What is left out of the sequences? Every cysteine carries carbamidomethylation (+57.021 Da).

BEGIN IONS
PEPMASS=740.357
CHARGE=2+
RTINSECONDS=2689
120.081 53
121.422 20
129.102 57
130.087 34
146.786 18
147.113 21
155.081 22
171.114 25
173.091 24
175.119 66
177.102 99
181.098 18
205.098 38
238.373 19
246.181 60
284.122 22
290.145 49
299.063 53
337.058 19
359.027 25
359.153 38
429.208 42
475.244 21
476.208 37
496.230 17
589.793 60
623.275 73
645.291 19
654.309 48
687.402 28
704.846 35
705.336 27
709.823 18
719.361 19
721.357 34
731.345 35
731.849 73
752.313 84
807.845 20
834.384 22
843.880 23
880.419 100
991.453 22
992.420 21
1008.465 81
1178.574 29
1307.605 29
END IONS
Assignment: ATEGLQKEFGEDR (99%)
Modified residues: none | Chemical formula: C62H98N18O24 | Cleavages seen: 11 of 12 | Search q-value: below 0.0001 | Organism: Bacillus atrophaeus | Precursor neutral mass: 1478.699 Da | Residues whose order the peaks leave open: G10-E11
Fragment assignments:
175.119  y1+
290.145  y2+
476.208  y4+
623.275  y5+
752.313  y6+
880.419  y7+
1008.465  y8+
1178.574  y10+
589.793  y10++
1307.605  y11+
654.309  y11++
704.846  y12++
173.091  b2+
359.153  b4+
991.453  y8-NH3+
496.230  y8-NH3++
155.081  b2-H2O+
284.122  b3-H2O+
731.345  prec-H2O++
731.849  prec-NH3++
171.114  internal GL
177.102  internal FG-CO
205.098  internal FG
120.081  imm F

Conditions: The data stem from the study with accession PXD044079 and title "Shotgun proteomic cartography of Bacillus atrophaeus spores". Sample organism: Bacillus atrophaeus ATCC 9372. The enzyme used for digestion was trypsin. The instrument in this experiment was Q Exactive HF.